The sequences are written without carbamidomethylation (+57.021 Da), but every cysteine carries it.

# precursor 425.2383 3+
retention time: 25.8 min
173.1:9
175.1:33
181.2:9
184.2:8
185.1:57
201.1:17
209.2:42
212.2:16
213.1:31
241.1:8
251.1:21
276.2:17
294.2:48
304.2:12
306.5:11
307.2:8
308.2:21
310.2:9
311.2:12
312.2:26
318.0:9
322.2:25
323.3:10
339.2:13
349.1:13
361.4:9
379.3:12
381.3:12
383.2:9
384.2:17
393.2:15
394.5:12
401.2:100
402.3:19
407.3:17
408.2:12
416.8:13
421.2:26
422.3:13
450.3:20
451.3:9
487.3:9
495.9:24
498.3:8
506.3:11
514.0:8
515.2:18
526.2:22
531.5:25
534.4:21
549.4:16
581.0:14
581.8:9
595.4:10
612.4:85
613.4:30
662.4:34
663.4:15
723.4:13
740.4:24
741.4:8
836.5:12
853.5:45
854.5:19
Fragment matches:
- y1 +R, 175.1
- y2 +E, 304.2
- y3 +P, 401.2
- y3^2+, 201.1
- y4 +N, 515.2
- y5 +P, 612.4
- y6 +Q, 740.4
- y7 +L, 853.5
- y8^2+ +H, 495.9
- y9^2+ +A, 531.5
- y10^2+ +V, 581.0
- b2 +LV, 213.1
- b4 +AH, 421.2
- b5 +L, 534.4
- b6 +Q, 662.4
- y3-H2O, 383.2
- y3-NH3, 384.2
- y4-NH3, 498.3
- a2, 185.1
- a4, 393.2
- y3 isotope, 402.3
- y5 isotope, 613.4
- b6 isotope, 663.4
- y7 isotope, 854.5
Best match: LVAHLQPNPER
Conf.: 0.99
PTMs: none
Monoisotopic mass: 1272.6939 Da
Mass error: -0.6 ppm
Intensity explained: 54%
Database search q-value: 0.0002
Precursor neutral mass: 1272.693 Da

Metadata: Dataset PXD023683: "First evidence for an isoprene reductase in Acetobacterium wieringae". The protease here was trypsin. Spectra were acquired by HCD fragmentation; the instrument was Orbitrap Fusion Lumos. Fragment tolerance: 0.5 m/z.